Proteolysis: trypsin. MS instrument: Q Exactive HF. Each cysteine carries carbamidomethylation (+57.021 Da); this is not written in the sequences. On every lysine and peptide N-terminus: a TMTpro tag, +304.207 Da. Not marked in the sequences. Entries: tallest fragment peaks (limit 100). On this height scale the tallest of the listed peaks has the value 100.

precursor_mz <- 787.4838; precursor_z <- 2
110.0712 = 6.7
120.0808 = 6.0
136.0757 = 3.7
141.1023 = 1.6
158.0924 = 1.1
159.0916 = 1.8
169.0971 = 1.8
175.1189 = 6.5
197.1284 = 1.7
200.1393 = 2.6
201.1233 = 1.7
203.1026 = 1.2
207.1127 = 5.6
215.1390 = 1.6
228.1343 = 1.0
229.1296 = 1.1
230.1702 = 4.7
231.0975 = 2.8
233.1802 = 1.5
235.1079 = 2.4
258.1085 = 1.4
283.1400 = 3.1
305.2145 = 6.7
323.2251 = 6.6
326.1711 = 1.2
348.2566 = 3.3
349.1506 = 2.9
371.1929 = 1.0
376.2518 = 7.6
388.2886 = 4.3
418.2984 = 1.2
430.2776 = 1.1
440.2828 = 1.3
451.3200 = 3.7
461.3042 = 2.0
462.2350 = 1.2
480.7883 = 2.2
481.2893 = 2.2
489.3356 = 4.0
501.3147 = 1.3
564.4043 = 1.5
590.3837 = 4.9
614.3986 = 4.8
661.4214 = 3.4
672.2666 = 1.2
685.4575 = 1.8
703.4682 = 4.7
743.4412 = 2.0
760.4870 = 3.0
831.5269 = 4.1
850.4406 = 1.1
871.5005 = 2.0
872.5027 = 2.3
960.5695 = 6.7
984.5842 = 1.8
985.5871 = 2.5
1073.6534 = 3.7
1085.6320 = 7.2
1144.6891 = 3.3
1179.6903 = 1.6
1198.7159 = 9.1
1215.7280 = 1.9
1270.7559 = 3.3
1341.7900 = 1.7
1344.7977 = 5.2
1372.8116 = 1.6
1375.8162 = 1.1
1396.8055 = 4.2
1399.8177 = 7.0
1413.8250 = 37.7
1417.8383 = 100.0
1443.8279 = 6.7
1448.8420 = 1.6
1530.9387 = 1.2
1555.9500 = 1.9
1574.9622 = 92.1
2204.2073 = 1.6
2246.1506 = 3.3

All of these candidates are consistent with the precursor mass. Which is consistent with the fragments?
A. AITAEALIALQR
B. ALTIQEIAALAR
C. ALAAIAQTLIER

ALTIQEIAALAR (B).

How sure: 0.99
Matched peaks: 158.0924 is y1-NH3, 175.1189 is y1, 229.1296 is y2-NH3, 305.2145 is tag ion, 348.2566 is a1, 376.2518 is b1, 430.2776 is y4, 489.3356 is b2, 501.3147 is y5, 590.3837 is b3, 614.3986 is y6, 685.4575 is b4-H2O, 703.4682 is b4, 743.4412 is y7, 831.5269 is b5, 871.5005 is y8, 960.5695 is b6, 984.5842 is y9, 1073.6534 is b7, 1085.6320 is y10, 1144.6891 is b8, 1198.7159 is y11, 1215.7280 is b9